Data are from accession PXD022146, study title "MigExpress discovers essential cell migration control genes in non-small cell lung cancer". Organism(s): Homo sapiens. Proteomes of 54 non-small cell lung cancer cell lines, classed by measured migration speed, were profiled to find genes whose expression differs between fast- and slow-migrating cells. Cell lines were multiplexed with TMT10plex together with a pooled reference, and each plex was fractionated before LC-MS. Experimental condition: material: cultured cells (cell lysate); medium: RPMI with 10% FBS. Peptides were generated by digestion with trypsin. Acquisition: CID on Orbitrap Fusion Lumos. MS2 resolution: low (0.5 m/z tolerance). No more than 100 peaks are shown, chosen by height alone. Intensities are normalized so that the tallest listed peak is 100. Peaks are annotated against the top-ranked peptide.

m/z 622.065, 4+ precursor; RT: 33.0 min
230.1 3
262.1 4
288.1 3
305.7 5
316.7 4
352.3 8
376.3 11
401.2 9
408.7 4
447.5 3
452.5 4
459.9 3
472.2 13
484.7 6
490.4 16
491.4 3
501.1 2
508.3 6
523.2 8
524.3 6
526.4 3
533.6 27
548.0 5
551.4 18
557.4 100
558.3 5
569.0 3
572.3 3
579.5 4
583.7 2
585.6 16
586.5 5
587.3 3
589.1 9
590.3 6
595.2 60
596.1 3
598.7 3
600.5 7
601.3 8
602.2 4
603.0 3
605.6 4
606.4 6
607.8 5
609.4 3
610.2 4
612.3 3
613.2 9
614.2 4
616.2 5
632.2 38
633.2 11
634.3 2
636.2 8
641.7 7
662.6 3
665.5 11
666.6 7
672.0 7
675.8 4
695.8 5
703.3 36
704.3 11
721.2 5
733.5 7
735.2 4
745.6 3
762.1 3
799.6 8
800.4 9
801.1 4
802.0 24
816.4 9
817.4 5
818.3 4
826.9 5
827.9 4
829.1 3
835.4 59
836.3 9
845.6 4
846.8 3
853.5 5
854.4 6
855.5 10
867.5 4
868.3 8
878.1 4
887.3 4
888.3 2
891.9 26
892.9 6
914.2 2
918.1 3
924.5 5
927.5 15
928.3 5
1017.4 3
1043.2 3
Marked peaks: 288.1: y2, 401.2: y3, 472.2: y4, 533.6: b12(3+), 557.4: b13(3+) or y10-H2O(2+), 595.2: b14(3+), 632.2: y5, 633.2: y5 13C, 703.3: y6, 704.3: y6 13C, 816.4: y7, 817.4: y7 13C, 835.4: b13(2+), 891.9: b14(2+), 927.5: b15(2+)
Best match: (tmt)-IGTHNGTFHC(cam)DEALAC(cam)ALLR
Estimated probability: 0.99
PTMs: a TMT 6/10/11-plex tag on the N-terminus, carbamidomethylation on C10 and carbamidomethylation on C16
Elemental formula: C103[13C]4H170N31[15N]O32S2
Theoretical neutral mass: 2484.2205 Da
Intensity explained: 47%
Bond coverage: 7 of 19
Protein's organism: Homo sapiens
Neutral mass: 2484.231 Da